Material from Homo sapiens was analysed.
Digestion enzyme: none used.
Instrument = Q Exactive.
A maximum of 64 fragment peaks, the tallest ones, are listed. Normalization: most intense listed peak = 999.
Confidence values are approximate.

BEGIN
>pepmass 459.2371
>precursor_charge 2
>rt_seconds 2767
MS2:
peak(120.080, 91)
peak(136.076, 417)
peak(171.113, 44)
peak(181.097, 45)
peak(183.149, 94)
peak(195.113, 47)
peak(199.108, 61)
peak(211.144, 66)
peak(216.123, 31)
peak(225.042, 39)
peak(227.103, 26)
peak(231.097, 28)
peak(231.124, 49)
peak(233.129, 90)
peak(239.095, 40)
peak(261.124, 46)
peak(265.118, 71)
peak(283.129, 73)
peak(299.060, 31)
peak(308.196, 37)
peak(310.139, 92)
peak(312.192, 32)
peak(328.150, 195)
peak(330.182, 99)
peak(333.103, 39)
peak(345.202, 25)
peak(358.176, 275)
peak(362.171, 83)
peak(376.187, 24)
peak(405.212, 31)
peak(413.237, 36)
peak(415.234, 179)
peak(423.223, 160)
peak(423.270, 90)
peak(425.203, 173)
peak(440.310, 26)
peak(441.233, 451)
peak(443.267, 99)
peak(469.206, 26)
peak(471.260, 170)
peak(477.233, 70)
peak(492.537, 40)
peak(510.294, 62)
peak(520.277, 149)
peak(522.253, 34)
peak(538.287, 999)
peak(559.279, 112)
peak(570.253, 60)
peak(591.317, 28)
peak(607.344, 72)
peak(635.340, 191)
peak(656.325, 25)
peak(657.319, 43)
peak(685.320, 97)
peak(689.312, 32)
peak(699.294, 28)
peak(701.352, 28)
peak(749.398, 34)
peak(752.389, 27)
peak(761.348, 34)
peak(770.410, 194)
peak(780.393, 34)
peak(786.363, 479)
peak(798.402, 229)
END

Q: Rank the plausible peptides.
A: LPTEPPYT
Probability: 98%

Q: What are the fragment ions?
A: 136.08 Y immonium, 171.11 int PT-CO, 181.10 int PT-H2O, 183.15 a2, 195.11 int PP, 199.11 int PT, 211.14 b2, 227.10 int EP, 231.10 int TE, 233.13 int PY-CO, 261.12 int PY, 265.12 y2-H2O, 283.13 y2, 310.14 int PTE-H2O, 312.19 b3, 328.15 int PTE, 358.18 int PPY, 362.17 y3-H2O, 413.24 a4, 423.22 b4-H2O, 425.20 int PTEP, 441.23 b4, 477.23 y4, 510.29 a5, 520.28 b5-H2O, 522.25 int PTEPP, 538.29 b5, 607.34 a6, 635.34 b6, 685.32 int PTEPPY, 689.31 y6-H2O, 770.41 a7, 780.39 b7-H2O, 786.36 y7-H2O, 798.40 b7

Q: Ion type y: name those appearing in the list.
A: y2 and y4.

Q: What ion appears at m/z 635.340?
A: The annotation at m/z 635.340 is b6, which stands for the first 6 residues (LPTEPP), charge 1+.

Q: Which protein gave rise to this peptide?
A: Eukaryotic translation initiation factor 4H (EIF4H, Q15056), residues 36 to 43.